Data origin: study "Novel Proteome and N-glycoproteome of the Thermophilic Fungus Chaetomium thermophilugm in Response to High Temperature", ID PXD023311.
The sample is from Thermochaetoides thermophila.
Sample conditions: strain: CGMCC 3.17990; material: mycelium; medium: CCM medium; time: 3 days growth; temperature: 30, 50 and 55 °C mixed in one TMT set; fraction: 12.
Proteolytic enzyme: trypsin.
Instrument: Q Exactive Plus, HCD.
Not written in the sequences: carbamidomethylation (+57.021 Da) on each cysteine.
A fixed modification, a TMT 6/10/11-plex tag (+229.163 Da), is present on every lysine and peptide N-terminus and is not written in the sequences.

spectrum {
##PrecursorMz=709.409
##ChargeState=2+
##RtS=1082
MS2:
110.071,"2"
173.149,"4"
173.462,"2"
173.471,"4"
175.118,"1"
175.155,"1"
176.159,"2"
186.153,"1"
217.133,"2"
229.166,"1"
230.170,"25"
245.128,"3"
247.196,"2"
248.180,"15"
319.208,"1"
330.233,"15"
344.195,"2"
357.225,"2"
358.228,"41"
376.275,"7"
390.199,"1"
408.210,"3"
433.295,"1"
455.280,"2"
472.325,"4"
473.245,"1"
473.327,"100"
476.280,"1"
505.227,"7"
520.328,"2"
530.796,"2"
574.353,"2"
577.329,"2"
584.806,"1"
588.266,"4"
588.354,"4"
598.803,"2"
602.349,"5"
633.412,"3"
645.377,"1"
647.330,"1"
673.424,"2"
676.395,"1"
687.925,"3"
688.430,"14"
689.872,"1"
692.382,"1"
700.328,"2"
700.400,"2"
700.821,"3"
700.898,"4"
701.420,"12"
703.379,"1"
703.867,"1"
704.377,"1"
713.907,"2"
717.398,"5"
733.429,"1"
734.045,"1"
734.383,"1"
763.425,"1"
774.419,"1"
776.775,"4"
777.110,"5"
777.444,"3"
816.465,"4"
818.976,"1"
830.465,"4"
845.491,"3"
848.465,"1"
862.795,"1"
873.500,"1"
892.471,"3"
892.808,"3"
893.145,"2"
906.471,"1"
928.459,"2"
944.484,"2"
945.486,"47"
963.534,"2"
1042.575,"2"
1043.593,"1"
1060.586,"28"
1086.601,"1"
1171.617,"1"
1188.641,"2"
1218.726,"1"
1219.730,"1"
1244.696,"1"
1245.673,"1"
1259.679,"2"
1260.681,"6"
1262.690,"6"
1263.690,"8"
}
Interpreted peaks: y1 +K 376.275, y2 +P 473.327, y3 +D 588.354, y4 +E 717.398, y5 +V 816.465, y6 +F 963.534, y7 +P 1060.586, y7²⁺ 530.796, b1 +Q 358.228, b2 +P 455.280, b3 +F 602.349, b4 +V 701.420, b5 +E 830.465, b6 +D 945.486, y7-H2O 1042.575, b6-NH3 928.459, a1 330.233, a3 574.353, a4 673.424, prec-H2O²⁺ 700.400, prec-NH3²⁺ 700.898, int(PF-CO) 217.133, int(PF) 245.128, int(PFV) 344.195, int(PFVED) 588.266, cleaved tag 230.170
Assignment: QPFVEDPK
Estimated confidence: high
Other candidates: n/a
PTMs: only the fixed ones
Intensity explained: 66%
Bonds covered: 7 of 7
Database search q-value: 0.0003
Source protein: non-specific serine/threonine protein kinase (CTHT_0035130, G0S6P6)
Protein positions: 229-236
Neutral mass: 1416.803 Da
Residues whose order the peaks leave open: none